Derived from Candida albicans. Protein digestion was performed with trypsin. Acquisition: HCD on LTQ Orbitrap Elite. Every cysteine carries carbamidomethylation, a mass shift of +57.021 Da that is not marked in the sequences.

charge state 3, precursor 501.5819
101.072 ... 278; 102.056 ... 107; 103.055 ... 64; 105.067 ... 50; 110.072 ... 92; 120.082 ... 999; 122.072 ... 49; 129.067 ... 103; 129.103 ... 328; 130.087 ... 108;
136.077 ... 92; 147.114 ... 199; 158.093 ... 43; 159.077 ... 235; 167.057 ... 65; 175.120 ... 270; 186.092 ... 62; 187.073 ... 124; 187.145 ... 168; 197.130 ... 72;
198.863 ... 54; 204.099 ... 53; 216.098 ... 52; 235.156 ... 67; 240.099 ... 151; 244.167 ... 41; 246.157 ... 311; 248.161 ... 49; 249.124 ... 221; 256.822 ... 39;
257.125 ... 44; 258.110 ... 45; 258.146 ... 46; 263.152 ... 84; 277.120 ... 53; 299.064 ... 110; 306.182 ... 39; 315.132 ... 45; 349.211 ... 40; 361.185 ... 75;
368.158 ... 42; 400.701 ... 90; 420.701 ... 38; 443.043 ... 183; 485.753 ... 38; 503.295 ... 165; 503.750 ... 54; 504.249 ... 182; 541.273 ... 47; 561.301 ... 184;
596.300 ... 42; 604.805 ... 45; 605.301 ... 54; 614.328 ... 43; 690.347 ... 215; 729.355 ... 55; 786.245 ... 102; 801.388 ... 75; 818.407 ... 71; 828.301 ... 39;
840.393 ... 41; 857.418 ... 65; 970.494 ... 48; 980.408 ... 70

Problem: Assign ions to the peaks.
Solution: y1 +K (147.114); y2 +T (248.161); y3 +T (349.211); y5 +HQ (614.328); y6 +D (729.355); y7 +Q (857.418); y8 +I (970.494); y8++ (485.753); b2 +FE (277.120); y1-H2O (129.103); y1-NH3 (130.087); y7-NH3 (840.393); y7-NH3++ (420.701); y9-NH3++ (541.273); y10-H2O++ (604.805); y10-NH3++ (605.301); a2 (249.124); Q immonium (101.072); E immonium (102.056); H immonium (110.072); F immonium (120.082)

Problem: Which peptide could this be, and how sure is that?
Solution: FEQQIQDHQTTK
Certainty: very high, 99%
Alternatives: none found

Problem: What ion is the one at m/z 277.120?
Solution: The identity of the m/z 277.120 peak is b2: the first 2 residues (FE), charge 1+.

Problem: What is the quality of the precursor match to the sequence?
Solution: Expected m/z 501.5793; deviation +5.2 ppm.

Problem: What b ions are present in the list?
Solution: b2.

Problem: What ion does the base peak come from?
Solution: Peak m/z 120.082 -> F immonium: the immonium ion of phenylalanine.